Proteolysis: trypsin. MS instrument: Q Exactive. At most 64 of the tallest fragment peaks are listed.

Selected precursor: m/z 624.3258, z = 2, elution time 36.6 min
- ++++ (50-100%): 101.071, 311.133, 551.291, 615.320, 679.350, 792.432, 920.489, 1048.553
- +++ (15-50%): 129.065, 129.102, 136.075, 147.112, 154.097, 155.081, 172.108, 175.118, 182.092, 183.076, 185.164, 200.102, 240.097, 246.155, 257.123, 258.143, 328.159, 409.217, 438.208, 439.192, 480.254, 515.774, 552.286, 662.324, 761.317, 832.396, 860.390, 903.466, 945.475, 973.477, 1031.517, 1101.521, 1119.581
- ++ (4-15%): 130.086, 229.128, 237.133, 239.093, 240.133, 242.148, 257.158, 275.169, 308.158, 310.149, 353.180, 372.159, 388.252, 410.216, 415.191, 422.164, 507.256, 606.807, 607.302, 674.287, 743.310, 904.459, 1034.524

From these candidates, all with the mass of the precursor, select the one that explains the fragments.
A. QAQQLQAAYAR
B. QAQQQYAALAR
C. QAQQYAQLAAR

QAQQLQAAYAR (A). b and y ions with a match: 12 for A, 8 for B and 8 for C.

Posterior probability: 99%
Peaks accounted for:
175.118  y1
246.155  y2
409.217  y3
480.254  y4
551.291  y5
679.350  y6
792.432  y7
920.489  y8
1048.553  y9
1119.581  y10
200.102  b2
328.159  b3
229.128  y2-NH3
662.324  y6-NH3
903.466  y8-NH3
1031.517  y9-NH3
182.092  b2-H2O
183.076  b2-NH3
310.149  b3-H2O
311.133  b3-NH3
438.208  b4-H2O
439.192  b4-NH3
101.071  a1
172.108  a2
615.320  parent-H2O 2+
242.148  int QL
257.123  int QQ
136.075  Y immonium